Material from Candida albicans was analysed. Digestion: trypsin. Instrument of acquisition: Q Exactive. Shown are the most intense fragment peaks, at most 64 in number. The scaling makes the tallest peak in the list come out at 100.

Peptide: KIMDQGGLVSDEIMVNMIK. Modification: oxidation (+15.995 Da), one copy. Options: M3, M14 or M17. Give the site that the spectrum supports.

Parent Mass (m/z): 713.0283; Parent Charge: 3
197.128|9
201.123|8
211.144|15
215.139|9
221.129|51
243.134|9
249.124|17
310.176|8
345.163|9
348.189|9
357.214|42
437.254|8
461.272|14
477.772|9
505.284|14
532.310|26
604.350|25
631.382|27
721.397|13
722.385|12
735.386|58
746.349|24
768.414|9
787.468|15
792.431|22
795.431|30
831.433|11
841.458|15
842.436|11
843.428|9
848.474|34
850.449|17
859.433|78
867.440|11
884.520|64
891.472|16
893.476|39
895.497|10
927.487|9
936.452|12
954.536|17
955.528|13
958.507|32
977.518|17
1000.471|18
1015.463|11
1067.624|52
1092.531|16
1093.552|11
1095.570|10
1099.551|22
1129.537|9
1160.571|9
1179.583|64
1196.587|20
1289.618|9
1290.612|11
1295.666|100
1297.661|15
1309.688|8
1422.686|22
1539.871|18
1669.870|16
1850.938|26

The ions y6 at 735.386, b8 at 859.433 and y10 at 1179.583 fit M3 and not M14. For y6 at 735.386, b8 at 859.433 and y10 at 1179.583, M3 gives a match and placement on M17 gives none. The site turns out to be M3: KIM[Oxidation]DQGGLVSDEIMVNMIK.

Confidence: 99%
Interpreted peaks:
- b8, 859.433
- y10, 1179.583
- y6, 735.386
- int. GLVS, 357.214
- y7, 848.474
- b9, 958.507
- y5, 604.350
- b7, 746.349
- y8, 977.518
- y9, 1092.531
- y4, 505.284
- y7-NH3, 831.433
- b12 13C, 1290.612
- b11, 1160.571
- b6^2, 345.163
- b12, 1289.618
Looks chimeric with: LSHVSTGGGASLELLEGKDLPGVVALSNK (4+, m/z 712.89): b2 201.123, y3 348.189, b4 437.254, y4 461.272, y5 532.310, y6 631.382, y8 787.468, b10 867.440, y9 884.520, b13 1196.587, y15 1539.871